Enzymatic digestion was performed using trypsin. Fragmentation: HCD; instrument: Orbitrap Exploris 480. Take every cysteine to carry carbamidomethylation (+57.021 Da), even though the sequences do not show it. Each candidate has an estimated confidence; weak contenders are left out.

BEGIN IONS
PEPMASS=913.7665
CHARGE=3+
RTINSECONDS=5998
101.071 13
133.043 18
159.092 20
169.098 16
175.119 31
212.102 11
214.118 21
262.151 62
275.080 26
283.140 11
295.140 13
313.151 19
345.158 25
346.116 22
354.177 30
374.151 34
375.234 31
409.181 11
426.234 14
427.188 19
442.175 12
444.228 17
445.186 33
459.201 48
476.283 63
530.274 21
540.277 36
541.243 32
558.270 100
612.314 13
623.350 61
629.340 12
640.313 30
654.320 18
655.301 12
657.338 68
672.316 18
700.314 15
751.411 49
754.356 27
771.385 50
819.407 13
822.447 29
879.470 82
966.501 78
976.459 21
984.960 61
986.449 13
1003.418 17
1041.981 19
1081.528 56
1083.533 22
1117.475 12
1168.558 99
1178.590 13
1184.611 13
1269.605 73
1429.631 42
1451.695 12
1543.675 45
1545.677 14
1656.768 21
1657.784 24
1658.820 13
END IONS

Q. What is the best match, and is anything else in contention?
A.
  VNCALVNPSQLNCTSDSGAQFTLSR (prob. 0.99)

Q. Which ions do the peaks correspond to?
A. immonium Q 101.071, immonium C(cam) 133.043, y1 175.119, internal-NP 212.102, b2 214.118, y2 262.151, internal-NC 275.080, internal-PSQ-18 295.140, internal-PSQ 313.151, internal-CAL 345.158, internal-NCA 346.116, b3 374.151, y3 375.234, internal-PSQL 426.234, internal-CALV 444.228, b4 445.186, internal-NCAL 459.201, y4 476.283, a5 530.274, internal-PSQLN 540.277, b5-17 541.243, b5 558.270, y5 623.350, a6 629.340, b6-17 640.313, b6 657.338, y6 751.411, b7-17 754.356, b7 771.385, y7 822.447, y8 879.470, y9 966.501, y18^2 984.960, y19^2 1041.981, y10 1081.528, b10 1083.533, y11 1168.558, b11-18 1178.590, y12 1269.605, y13 1429.631, y14 1543.675, y15 1656.768, y15 M+1 1657.784

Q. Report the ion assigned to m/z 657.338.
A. At m/z 657.338: b6, corresponding to the first 6 residues (VNCALV), charge 1+.

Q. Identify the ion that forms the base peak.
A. What appears at m/z 558.270 is b5, namely the first 5 residues (VNCAL), charge 1+.

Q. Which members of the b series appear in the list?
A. b2, b3, b4, b5, b6, b7 and b10.